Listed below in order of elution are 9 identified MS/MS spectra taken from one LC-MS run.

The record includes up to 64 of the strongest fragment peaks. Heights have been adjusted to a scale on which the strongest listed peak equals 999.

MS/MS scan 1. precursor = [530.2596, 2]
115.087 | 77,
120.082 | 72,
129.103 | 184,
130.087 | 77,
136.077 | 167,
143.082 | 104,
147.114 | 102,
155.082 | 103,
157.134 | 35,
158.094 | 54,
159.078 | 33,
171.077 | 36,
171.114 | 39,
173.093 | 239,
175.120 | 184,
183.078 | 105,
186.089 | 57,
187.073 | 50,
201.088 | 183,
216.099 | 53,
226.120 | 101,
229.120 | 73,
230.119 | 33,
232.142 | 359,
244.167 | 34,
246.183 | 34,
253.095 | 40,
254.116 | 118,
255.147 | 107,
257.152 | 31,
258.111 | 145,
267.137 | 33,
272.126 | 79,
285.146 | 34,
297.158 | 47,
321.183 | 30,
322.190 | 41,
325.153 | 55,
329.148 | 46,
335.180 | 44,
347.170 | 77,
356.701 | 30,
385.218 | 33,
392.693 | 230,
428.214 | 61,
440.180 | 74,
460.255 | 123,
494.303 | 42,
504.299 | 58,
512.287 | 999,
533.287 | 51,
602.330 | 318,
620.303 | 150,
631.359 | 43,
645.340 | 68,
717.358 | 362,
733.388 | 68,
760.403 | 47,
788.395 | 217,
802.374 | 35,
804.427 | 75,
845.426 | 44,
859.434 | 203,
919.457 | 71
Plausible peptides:
1) EAAADAALDGR [confident]
Mass error: +5.1 ppm
Assignments: y1-NH3 at 158.094; a2 at 173.093; y1 at 175.120; b2-H2O at 183.078; b2 at 201.088; y2 at 232.142; b3-H2O at 254.116; int(AAD) at 258.111; b3 at 272.126; b4-H2O at 325.153; int(AAAD) at 329.148; y3 at 347.170; b5-H2O at 440.180; y4 at 460.255; y6 at 602.330; y7 at 717.358; y8 at 788.395; y9 at 859.434

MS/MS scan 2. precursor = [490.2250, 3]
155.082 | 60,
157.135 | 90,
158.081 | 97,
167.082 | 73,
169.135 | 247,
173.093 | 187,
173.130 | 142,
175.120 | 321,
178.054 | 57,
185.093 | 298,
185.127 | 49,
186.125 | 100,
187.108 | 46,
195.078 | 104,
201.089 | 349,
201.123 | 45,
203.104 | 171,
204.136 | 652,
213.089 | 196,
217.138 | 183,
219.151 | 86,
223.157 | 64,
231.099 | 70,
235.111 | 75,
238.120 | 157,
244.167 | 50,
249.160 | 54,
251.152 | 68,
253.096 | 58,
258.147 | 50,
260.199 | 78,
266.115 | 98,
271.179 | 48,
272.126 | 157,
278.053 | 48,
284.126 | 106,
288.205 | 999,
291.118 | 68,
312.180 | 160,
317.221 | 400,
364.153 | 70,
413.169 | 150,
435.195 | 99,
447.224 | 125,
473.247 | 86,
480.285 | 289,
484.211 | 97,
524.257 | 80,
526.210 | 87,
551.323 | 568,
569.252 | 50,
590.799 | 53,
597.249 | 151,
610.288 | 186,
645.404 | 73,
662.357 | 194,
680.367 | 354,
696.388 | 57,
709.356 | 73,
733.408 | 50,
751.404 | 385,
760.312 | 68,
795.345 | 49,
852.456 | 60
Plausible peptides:
1) HIDC[Carbamidomethyl]AYVYGNEK [fairly confident]
Mass error: +5.4 ppm
Assignments: a2 at 223.157; b2 at 251.152; y2-H2O at 258.147; y4 at 447.224; b4 at 526.210; a5 at 569.252; b5 at 597.249; y5 at 610.288; y6 at 709.356; b6 at 760.312

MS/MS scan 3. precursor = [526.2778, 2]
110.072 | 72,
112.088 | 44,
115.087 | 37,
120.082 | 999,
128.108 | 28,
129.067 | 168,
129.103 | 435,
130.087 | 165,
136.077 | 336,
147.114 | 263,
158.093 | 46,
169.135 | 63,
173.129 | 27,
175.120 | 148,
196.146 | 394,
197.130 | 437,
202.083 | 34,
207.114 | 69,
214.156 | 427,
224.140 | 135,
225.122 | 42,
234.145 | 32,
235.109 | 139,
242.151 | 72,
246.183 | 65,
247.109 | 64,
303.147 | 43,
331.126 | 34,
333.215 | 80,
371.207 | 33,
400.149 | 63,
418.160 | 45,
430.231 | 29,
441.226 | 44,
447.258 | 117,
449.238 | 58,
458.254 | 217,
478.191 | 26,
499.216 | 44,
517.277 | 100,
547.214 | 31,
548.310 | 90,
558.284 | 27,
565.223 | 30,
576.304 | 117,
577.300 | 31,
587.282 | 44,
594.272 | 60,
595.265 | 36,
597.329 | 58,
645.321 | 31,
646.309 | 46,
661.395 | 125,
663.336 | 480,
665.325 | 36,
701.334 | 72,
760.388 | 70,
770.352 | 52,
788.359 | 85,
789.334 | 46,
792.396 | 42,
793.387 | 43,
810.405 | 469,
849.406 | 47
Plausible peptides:
1) QIFSENSVK [confident]
Mass error: +6.1 ppm
Assignments: immonium F at 120.082; y1-H2O at 129.103; y1-NH3 at 130.087; y1 at 147.114; int(NS) at 202.083; int(FS-CO) at 207.114; a2 at 214.156; b2-H2O at 224.140; b2-NH3 at 225.122; int(FS) at 235.109; b2 at 242.151; y2 at 246.183; int(SEN) at 331.126; y3 at 333.215; b3-H2O at 371.207; int(SENS) at 418.160; y4-NH3 at 430.231; y4 at 447.258; precursor-H2O++ at 517.277; y5 at 576.304; b5-H2O at 587.282; y6-H2O at 645.321; y6-NH3 at 646.309; y6 at 663.336; b6-H2O at 701.334; b7-H2O at 788.359; y7-H2O at 792.396; y7 at 810.405

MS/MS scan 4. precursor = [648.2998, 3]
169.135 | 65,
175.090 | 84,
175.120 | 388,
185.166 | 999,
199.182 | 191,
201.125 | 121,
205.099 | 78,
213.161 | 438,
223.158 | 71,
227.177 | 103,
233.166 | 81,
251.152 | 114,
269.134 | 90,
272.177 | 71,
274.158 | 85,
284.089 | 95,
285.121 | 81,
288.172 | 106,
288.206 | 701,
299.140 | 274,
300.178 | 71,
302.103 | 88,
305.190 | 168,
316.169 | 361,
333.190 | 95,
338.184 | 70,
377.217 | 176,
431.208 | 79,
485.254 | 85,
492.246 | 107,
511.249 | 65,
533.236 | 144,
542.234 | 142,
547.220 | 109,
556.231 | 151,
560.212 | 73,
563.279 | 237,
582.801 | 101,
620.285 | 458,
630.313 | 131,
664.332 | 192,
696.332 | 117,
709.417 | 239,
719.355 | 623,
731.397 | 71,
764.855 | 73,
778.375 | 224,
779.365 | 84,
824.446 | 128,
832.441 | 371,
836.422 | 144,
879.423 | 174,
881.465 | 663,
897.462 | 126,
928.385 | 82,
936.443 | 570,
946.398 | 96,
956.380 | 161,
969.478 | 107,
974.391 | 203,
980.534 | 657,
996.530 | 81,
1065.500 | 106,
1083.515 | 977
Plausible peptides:
1) EGDLHSDGYHLVGC[Carbamidomethyl]DLR [confident]
Mass error: +7.0 ppm | Protein: Leucine carboxyl methyltransferase 1 (A0A8R2DMN2) | Species: Bombyx mori
Assignments: y1 at 175.120; b3-H2O at 284.089; y2 at 288.206; b3 at 302.103; int(LHS) at 338.184; y8++ at 485.254; b10-H2O++ at 547.220; b10++ at 556.231; y5 at 620.285; y12++ at 696.332; y6 at 719.355; y13++ at 764.855; y7 at 832.441; a9 at 946.398; b9-H2O at 956.380; b9 at 974.391
Probably mixed in: VIFGTNTADTTR/2 at m/z 648.34, with b2 at 213.161; y3 at 377.217; y4 at 492.246; y5 at 563.279; y6 at 664.332; y7 at 778.375; y8 at 879.423; y9 at 936.443; y10 at 1083.515

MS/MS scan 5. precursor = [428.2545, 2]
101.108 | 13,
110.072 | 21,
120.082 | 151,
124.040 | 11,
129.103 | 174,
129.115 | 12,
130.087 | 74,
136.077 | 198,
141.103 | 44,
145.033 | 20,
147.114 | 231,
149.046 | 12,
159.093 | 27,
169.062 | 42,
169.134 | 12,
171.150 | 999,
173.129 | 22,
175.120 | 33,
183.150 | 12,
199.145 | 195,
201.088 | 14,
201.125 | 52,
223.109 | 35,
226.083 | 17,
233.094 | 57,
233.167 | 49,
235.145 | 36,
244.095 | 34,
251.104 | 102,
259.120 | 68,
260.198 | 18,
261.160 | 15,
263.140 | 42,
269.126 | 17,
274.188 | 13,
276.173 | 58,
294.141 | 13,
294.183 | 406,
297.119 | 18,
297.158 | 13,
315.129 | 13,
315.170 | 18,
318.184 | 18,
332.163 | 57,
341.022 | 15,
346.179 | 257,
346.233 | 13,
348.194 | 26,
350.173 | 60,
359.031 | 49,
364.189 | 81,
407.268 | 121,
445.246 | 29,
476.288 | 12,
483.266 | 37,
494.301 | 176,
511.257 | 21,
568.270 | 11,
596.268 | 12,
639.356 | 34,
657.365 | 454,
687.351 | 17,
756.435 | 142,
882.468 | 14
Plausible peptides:
1) VVYSLFK [confident]
Mass error: +5.0 ppm
Assignments: immonium K at 101.108; immonium F at 120.082; y1-H2O at 129.103; y1-NH3 at 130.087; immonium Y at 136.077; y1 at 147.114; a2 at 171.150; int(SL-CO) at 173.129; b2 at 199.145; int(SL) at 201.125; int(YS-CO) at 223.109; int(YS-H2O) at 233.094; int(LF-CO) at 233.167; int(VY-CO) at 235.145; int(YS) at 251.104; int(LF) at 261.160; int(VY) at 263.140; y2-H2O at 276.173; y2 at 294.183; int(VYS-H2O) at 332.163; int(YSL-H2O) at 346.179; int(SLF) at 348.194; int(VYS) at 350.173; int(YSL) at 364.189; y3 at 407.268; y4-H2O at 476.288; y4 at 494.301; int(YSLF) at 511.257; y5-H2O at 639.356; y5 at 657.365; y6 at 756.435

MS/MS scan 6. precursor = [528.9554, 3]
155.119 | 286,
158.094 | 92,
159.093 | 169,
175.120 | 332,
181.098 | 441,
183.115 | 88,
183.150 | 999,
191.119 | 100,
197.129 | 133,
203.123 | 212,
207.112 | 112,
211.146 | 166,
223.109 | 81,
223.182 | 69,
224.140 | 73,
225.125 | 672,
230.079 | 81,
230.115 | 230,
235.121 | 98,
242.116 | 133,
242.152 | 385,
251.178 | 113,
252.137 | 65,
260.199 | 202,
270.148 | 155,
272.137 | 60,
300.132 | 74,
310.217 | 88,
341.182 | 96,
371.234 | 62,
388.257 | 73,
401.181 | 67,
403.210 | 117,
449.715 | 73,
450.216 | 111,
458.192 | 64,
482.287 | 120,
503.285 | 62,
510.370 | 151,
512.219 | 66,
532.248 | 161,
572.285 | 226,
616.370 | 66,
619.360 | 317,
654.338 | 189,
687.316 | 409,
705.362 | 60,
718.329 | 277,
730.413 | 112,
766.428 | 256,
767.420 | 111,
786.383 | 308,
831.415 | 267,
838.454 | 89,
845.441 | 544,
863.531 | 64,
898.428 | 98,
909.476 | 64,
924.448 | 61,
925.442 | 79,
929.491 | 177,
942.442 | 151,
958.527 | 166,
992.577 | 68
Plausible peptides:
1) VMQPHELVEVYLK [fairly confident]
Mass error: +3.9 ppm | Protein: Nucleoporin Nup133/Nup155-like N-terminal domain-containing protein (A0A8R2R3M0) | Species: Bombyx mori
Assignments: a2 at 203.123; y2 at 260.199; b11-H2O++ at 654.338; y7 at 863.531; y8 at 992.577

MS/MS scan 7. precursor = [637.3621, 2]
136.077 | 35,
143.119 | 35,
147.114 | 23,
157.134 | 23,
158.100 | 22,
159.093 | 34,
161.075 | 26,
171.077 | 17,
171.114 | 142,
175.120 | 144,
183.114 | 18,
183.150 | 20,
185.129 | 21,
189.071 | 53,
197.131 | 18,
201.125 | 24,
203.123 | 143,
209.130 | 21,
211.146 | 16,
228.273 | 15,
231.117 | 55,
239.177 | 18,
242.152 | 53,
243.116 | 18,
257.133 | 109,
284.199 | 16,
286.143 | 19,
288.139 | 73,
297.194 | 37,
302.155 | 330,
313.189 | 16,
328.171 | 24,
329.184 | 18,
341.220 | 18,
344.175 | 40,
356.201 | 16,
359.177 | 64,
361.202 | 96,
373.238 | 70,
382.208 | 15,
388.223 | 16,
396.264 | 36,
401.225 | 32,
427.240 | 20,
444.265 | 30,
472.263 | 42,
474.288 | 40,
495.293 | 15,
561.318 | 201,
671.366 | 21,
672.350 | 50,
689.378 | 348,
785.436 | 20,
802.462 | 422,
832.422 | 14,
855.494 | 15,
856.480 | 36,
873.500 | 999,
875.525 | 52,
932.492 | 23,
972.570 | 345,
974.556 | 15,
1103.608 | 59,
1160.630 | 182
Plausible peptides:
1) LGMVALQSLWR [confident]
Mass error: +6.6 ppm | Protein: Eukaryotic translation initiation factor 3 subunit M (101737255, A0A8R1WIC7) | Species: Bombyx mori
Assignments: a2 at 143.119; int(AL-CO) at 157.134; immonium W at 159.093; int(GM-CO) at 161.075; b2 at 171.114; y1 at 175.120; int(SL-H2O) at 183.114; int(AL) at 185.129; int(GM) at 189.071; int(SL) at 201.125; int(MV-CO) at 203.123; int(MV) at 231.117; int(LQ) at 242.152; int(VAL) at 284.199; int(GMV) at 288.139; b3 at 302.155; int(ALQ) at 313.189; int(LQS) at 329.184; y2-NH3 at 344.175; int(GMVA) at 359.177; y2 at 361.202; b4 at 401.225; a5 at 444.265; b5 at 472.263; y3 at 474.288; y4 at 561.318; y5-H2O at 671.366; y5-NH3 at 672.350; y5 at 689.378; y6-NH3 at 785.436; y6 at 802.462; y7-H2O at 855.494; y7-NH3 at 856.480; y7 at 873.500; y8 at 972.570; y9 at 1103.608; y10 at 1160.630

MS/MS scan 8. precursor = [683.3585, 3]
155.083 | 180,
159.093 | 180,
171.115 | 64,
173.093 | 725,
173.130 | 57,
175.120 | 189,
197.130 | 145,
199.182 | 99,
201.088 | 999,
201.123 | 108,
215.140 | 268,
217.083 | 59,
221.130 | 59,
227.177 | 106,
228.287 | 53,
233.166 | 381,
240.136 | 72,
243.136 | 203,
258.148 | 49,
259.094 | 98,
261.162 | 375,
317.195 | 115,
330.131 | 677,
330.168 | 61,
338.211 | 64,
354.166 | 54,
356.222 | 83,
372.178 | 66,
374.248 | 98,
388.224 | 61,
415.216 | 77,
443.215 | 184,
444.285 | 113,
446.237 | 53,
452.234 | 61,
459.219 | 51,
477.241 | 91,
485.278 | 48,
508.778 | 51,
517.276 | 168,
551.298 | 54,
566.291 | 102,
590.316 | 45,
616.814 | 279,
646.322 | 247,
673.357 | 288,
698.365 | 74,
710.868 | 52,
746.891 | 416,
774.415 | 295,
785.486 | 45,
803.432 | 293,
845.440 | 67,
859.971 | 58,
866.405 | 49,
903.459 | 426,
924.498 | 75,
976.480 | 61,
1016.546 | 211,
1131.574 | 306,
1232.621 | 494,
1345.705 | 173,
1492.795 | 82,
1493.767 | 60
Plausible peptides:
1) AEEILFLTDIEKEAEAAR [confident]
Mass error: +3.1 ppm | Protein: Enolase-phosphatase E1 (A0A8R2R8M9) | Species: Bombyx mori
Assignments: a2 at 173.093; y1 at 175.120; int(LT-H2O) at 197.130; int(IL-CO) at 199.182; b2 at 201.088; int(LT) at 215.140; int(TD) at 217.083; int(IL) at 227.177; int(LF-CO) at 233.166; int(EK-H2O) at 240.136; int(EI) at 243.136; int(EK) at 258.148; int(EE) at 259.094; int(LF) at 261.162; y3 at 317.195; b3 at 330.131; int(LTD) at 330.168; int(EIL-H2O) at 338.211; int(EEI-H2O) at 354.166; int(EIL) at 356.222; int(EEI) at 372.178; int(ILF) at 374.248; b4 at 443.215; y4 at 446.237; y8++ at 452.234; int(FLTD) at 477.241; y9++ at 508.778; y5 at 517.276; y10++ at 566.291; y11++ at 616.814; y6 at 646.322; y12++ at 673.357; y13++ at 746.891; y7 at 774.415; y14++ at 803.432; y15++ at 859.971; y8 at 903.459; y16++ at 924.498; y9 at 1016.546; y10 at 1131.574; y11 at 1232.621; y12 at 1345.705

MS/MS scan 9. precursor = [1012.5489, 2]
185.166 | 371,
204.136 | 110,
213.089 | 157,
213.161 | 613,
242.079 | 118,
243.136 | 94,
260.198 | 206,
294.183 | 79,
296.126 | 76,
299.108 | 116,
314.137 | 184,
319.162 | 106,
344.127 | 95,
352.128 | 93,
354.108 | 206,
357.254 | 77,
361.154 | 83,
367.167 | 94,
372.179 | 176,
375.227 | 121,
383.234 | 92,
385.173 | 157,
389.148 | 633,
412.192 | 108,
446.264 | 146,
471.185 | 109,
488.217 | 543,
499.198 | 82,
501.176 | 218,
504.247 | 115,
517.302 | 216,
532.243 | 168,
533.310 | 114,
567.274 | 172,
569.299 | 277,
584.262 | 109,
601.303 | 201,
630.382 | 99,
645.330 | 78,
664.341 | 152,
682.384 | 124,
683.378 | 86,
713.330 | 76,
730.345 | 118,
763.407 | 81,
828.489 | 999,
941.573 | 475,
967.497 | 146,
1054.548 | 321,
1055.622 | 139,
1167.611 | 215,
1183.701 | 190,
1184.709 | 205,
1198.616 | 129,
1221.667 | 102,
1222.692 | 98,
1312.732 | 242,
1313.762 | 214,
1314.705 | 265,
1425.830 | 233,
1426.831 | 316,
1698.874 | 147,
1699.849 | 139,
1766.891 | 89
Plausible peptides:
1) VLLPDTAFISGFVMTLDGK [fairly confident]
Mass error: +6.5 ppm
Assignments: a2 at 185.166; y2 at 204.136; b2 at 213.161; y3 at 319.162; y6 at 664.341; y7 at 763.407; y9 at 967.497; y10 at 1054.548; y11 at 1167.611; y12 at 1314.705; y16 at 1698.874

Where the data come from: Material from Bombyx mori was analysed. The sample: material: whole animal; time: egg, freshly laid (white); stage: egg. The protease here was trypsin. How were the spectra acquired? On Orbitrap Exploris 480, using HCD.